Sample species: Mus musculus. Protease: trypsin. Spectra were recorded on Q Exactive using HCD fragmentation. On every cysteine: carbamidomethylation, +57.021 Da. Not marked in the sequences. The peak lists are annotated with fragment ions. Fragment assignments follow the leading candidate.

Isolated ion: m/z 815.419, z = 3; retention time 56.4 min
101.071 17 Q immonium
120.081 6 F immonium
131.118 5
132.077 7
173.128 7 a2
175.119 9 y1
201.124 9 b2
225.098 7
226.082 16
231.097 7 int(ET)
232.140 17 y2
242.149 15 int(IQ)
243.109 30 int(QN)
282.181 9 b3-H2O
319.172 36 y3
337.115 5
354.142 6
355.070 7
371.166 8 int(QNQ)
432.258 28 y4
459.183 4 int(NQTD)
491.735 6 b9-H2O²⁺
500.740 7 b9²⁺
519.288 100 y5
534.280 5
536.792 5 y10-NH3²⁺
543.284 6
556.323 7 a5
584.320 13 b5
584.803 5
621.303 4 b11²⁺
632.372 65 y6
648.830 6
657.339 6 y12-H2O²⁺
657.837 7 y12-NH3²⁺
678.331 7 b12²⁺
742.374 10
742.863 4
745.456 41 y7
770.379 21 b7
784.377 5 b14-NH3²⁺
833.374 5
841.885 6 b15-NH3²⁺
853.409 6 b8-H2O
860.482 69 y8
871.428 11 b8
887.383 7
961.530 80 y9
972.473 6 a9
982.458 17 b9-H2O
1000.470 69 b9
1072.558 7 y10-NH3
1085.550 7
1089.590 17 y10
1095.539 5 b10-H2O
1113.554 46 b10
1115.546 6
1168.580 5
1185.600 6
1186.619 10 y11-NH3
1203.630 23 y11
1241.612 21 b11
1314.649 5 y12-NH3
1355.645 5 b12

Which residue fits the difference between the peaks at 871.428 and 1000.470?
Measured gap 129.042 versus residue mass 129.043: a match to glutamate (E).

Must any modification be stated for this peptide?
Negative.

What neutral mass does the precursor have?
2443.235 Da, from (m/z − 1.00728) × 3.

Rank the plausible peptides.
* LSVFHGETEIQNQTDLLSLSGR [99%]

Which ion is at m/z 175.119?
m/z 175.119 corresponds to y1, i.e. the last residue (R), charge 1+.